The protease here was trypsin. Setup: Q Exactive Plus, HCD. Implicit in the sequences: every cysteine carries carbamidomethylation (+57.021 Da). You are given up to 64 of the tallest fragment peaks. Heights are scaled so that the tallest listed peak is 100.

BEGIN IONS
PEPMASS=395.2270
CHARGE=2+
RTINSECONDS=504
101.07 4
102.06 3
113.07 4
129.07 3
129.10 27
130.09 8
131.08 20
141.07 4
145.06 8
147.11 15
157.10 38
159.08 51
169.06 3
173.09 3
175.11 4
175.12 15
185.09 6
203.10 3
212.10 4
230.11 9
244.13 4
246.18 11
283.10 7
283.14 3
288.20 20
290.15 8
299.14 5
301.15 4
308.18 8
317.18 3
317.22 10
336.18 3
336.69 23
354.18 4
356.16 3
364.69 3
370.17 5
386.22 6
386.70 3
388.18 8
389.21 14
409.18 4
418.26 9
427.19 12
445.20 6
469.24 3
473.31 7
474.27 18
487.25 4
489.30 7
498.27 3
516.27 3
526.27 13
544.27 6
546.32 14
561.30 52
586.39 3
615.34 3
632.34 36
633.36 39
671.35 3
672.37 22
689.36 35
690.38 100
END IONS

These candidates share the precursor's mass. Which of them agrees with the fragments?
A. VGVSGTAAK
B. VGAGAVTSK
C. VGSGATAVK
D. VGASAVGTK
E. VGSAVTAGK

VGSGATAVK, option C. Totals of matched b and y ions: 5 for A, 5 for B, 13 for C, 5 for D and 7 for E.

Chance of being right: 0.99
What each peak is:
internal GA-CO 101.07
internal GA 129.07
a2+ 129.10
y1-NH3+ 130.09
internal GS 145.06
y1+ 147.11
b2+ 157.10
internal AT 173.09
b3+ 244.13
y2+ 246.18
b4-H2O+ 283.14
b4+ 301.15
y7-H2O++ 308.18
y7++ 317.18
y3+ 317.22
y8-H2O++ 336.69
b5-H2O+ 354.18
precursor-H2O++ 386.22
y4+ 418.26
y5+ 489.30
a7+ 516.27
b7-H2O+ 526.27
b7+ 544.27
y6+ 546.32
y7-H2O+ 615.34
y7+ 633.36
y8-H2O+ 672.37
y8+ 690.38
Likely also present: TGASGEIR, charge 2, m/z 395.71; its peaks: b2+ 159.08, y1+ 175.12, b3+ 230.11, y2+ 288.20, y4+ 474.27, y5+ 561.30, y6+ 632.34, y7+ 689.36